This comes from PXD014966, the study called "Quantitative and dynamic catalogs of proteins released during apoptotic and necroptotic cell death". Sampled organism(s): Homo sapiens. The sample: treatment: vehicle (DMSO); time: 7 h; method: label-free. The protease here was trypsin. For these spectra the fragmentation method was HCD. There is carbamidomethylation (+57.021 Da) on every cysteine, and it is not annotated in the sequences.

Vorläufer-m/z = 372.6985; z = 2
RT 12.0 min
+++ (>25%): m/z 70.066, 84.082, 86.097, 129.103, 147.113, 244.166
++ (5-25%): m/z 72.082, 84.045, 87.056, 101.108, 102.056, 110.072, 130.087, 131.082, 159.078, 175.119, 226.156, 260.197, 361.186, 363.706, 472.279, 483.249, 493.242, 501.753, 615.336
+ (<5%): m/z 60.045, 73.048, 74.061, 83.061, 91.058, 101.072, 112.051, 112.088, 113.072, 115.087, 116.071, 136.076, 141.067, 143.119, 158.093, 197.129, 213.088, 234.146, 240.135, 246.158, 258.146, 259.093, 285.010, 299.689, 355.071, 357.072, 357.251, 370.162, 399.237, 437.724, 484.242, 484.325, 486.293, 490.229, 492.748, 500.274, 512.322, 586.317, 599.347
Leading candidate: ASNPDLK
Reliability: 0.90
Mods: none
Theoretical neutral mass: 743.3814 Da
Precursor mass error: +1.4 ppm
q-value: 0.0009
Protein: SWI/SNF-related matrix-associated actin-dependent regulator of chromatin subfamily E member 1 (SMARCE1, Q969G3)
Protein positions: 86-92
Precursor neutral mass: 743.382 Da
Residues whose order the peaks leave open: A1-S2, P4-D5
Peak identities: 84.082 is imm K-NH3 | 86.097 is imm L/I | 129.103 is y1-H2O | 70.066 is imm P | 147.113 is y1 | 130.087 is y1-NH3 | 87.056 is imm N | 260.197 is y2 | 472.279 is y4 | 101.108 is imm K | 131.082 is a2 | 159.078 is b2 | 60.045 is imm S | 141.067 is b2-H2O | 586.317 is y5